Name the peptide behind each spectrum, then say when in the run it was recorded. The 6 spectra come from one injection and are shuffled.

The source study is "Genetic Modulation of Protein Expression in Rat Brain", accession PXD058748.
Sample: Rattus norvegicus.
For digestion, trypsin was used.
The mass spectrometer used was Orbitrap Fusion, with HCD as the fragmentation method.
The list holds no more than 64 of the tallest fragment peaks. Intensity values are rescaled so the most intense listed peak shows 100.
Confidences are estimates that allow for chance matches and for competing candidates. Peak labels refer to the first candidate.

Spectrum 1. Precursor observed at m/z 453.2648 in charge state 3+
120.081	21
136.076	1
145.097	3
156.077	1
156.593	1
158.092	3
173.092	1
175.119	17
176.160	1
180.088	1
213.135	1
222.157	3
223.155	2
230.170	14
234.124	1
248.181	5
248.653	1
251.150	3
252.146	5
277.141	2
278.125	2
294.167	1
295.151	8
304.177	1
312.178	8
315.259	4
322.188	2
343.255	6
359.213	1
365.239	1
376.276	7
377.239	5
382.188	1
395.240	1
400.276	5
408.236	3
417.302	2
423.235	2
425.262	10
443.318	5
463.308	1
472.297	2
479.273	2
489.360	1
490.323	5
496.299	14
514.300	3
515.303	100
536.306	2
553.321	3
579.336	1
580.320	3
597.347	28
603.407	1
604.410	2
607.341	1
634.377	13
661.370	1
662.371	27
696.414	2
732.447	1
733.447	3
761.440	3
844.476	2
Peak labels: y1 +R 175.119, y2 +H 312.178, y2^2 156.593, y3 +L 425.262, y3^2 213.135, y4 +A 496.299, y4^2 248.653, y5 +T 597.347, y6 +V 696.414, b1 +[+229.1629]-L 343.255, b2 +G 400.276, b3 +D 515.303, b4 +F 662.371, b5 +V 761.440, y1-17 158.092, y2-18 294.167, y2-17 295.151, y3-17 408.236, y4-17 479.273, y5-18 579.336, y5-17 580.320, b6-18 844.476, a1 315.259, a4 634.377, a5 733.447, TA-28 internal 145.097, TA internal 173.092, LH-28 internal 223.155, LH internal 251.150, ALH internal 322.188, TALH internal 423.235, imm F 120.081, whole tag 230.170
Interpretation: [+229.1629]-LGDFVTALHR - confident, 99%
Recorded at 40.1 min

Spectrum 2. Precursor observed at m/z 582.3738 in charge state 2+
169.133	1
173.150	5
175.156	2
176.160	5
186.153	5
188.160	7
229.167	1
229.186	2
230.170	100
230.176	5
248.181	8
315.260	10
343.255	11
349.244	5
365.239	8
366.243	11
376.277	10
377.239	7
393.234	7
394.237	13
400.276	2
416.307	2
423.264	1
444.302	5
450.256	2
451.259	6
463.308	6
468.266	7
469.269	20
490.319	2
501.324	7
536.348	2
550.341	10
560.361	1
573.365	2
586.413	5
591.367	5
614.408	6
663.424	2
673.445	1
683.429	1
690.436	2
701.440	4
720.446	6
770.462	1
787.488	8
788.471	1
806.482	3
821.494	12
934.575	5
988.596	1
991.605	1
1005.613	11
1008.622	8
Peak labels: y1 +K[+229.1629] 376.277, y2 +S 463.308, y3 +S 550.341, y4 +L 663.424, y5 +G 720.446, y6 +T 821.494, b1 +[+229.1629]-L 343.255, b2 +T 444.302, b3 +G 501.324, b4 +L 614.408, b5 +S 701.440, b6 +S 788.471, b5-18 683.429, b6-18 770.462, a1 315.260, a2 416.307, a4 586.413, a5 673.445, precursor-18^2 573.365, whole tag 230.170
Interpretation: [+229.1629]-LTGLSSK[+229.1629] - confident, 99%
Recorded at 26.6 min

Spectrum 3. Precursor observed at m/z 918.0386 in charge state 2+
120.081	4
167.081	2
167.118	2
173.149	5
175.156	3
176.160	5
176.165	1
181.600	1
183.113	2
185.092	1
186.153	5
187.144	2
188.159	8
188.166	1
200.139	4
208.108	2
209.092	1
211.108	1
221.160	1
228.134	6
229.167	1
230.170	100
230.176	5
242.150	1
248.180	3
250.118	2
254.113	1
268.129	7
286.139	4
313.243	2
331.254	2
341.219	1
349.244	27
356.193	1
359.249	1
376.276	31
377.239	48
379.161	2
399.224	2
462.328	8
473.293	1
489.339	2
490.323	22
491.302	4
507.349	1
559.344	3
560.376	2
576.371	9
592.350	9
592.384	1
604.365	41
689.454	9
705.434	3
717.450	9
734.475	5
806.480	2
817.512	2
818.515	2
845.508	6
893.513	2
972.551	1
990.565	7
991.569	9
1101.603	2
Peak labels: y1 +K[+229.1629] 376.276, y2 +D 491.302, y3 +T 592.350, y4 +L 705.434, y5 +T 806.480, y6 +S 893.513, y7 +P 990.565, b1 +[+229.1629]-F 377.239, b2 +I 490.323, b3 +N 604.365, b4 +L 717.450, b5 +Q 845.508, y1-17 359.249, y2-18 473.293, y7-18 972.551, y8-17 1101.603, a1 349.244, a2 462.328, a3 576.371, a4 689.454, a5 817.512, PS-18 internal 167.081, PS internal 185.092, IN-28 internal 200.139, IN internal 228.134, LQ internal 242.150, PST-18 internal 268.129, PST internal 286.139, INL internal 341.219, NLQ internal 356.193, PSTL internal 399.224, imm F 120.081, whole tag 230.170, y7 13C 991.569
Interpretation: [+229.1629]-FINLQPSTLTDK[+229.1629] - confident, 99%
Recorded at 46.6 min

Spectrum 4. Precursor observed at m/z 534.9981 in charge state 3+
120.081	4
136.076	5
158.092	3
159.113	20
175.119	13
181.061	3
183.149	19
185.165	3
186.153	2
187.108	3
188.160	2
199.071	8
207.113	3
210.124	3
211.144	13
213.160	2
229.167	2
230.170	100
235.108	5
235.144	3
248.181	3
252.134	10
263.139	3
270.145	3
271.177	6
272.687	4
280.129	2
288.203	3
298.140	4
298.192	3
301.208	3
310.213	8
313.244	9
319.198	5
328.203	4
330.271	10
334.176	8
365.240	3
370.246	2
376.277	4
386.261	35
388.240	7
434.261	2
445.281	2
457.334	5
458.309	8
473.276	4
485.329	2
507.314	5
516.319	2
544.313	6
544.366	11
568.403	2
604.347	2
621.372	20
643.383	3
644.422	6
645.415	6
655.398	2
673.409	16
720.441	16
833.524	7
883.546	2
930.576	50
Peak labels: y1 +R 175.119, y2 +I 288.203, y4 +AV 458.309, y5 +Y 621.372, y6 +V 720.441, y7 +L 833.524, y8 +P 930.576, y9^2 +K[+229.1629] 644.422, b4 673.409, b6 +PL 883.546, y1-17 158.092, y2-17 271.177, y3-17 370.246, y5-17 604.347, b2-18 199.071, b3-18 298.140, b4-18 655.398, b4-18^2 328.203, a4 645.415, PLV internal 310.213, VYA internal 334.176, PLVY internal 473.276, PLVYA internal 544.313, SVK[+229.1629] internal 544.366, K[+229.1629]PL internal 568.403, PLVYAV internal 643.383, imm Y 136.076, whole tag 230.170
Interpretation: [+42.0106]-SSVK[+229.1629]PLVYAVIR - confident, 99%
Recorded at 50.0 min

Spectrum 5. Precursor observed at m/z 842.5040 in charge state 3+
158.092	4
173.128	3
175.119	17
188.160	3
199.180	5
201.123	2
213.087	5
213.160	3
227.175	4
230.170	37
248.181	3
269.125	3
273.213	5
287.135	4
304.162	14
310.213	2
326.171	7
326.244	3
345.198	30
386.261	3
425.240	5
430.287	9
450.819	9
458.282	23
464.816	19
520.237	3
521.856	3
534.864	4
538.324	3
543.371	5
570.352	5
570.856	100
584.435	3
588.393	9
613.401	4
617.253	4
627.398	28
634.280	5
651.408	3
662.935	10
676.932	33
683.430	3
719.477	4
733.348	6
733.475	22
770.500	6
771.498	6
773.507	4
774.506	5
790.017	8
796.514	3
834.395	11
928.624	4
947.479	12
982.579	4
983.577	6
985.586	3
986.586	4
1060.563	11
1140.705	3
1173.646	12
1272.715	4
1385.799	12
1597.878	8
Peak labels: y1 +R 175.119, y2 +E 304.162, y4 +SE 520.237, y5 +N 634.280, y6 +V 733.348, y7 +T 834.395, y8 +L 947.479, y9 +L 1060.563, y10 +L 1173.646, y11 +V 1272.715, y12 +L 1385.799, y14 +PD 1597.878, b1 +[+229.1629]-D 345.198, b2 +L 458.282, b4 +LK[+229.1629] 928.624, b4^2 464.816, b6 +PD 1140.705, b6^2 570.856, b7^2 +L 627.398, b8^2 +V 676.932, b9^2 +L 733.475, b10^2 +L 790.017, y1-17 158.092, y2-17 287.135, y5-17 617.253, a2 430.287, a3 543.371, TV-28 internal 173.128, LL-28 internal 199.180, TV internal 201.123, PD internal 213.087, LV internal 213.160, LL internal 227.175, PDL internal 326.171, LVL internal 326.244, PDLV internal 425.240, PDLVL internal 538.324, LLK[+229.1629] internal 584.435, PDLVLL internal 651.408, LK[+229.1629]PD internal 683.430, whole tag 230.170
Interpretation: [+229.1629]-DLLK[+229.1629]PDLVLLLTVNSEER - confident, 99%
Recorded at 62.6 min

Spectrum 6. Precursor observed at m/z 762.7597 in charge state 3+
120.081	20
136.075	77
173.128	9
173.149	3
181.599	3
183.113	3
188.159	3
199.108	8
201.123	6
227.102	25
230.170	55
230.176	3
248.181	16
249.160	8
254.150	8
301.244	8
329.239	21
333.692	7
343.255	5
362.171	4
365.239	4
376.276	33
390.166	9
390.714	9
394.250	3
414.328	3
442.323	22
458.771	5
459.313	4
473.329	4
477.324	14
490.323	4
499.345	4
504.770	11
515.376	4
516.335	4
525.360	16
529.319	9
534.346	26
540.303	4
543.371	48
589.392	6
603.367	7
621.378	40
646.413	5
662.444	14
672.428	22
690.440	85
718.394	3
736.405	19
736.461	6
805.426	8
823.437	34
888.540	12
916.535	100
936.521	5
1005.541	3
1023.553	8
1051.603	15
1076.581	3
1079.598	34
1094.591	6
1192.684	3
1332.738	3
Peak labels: y1 +K[+229.1629] 376.276, y2 +T 477.324, y3 +G 534.346, y4 +S 621.378, y5 +D 736.405, y6 +S 823.437, y7 +L 936.521, y8 +S 1023.553, y9 +A 1094.591, b1 +[+229.1629]-V 329.239, b2 +L 442.323, b3 +T 543.371, b4 +F 690.440, b6 +PE 916.535, b7 +Y 1079.598, b8 +I 1192.684, y2-18 459.313, y3-18 516.335, y4-18 603.367, y5-18 718.394, y6-18 805.426, y8-18 1005.541, y9-18 1076.581, b3-18 525.360, b4-18 672.428, b10-18 1332.738, a1 301.244, a2 414.328, a3 515.376, a4 662.444, a6 888.540, a7 1051.603, SL-28 internal 173.128, SL-18 internal 183.113, PE-28 internal 199.108, SL internal 201.123, PE internal 227.102, PEY internal 390.166, imm F 120.081, imm Y 136.075, whole tag 230.170
Interpretation: [+229.1629]-VLTFPEYIASLSDSGTK[+229.1629] - confident, 99%
Recorded at 62.2 min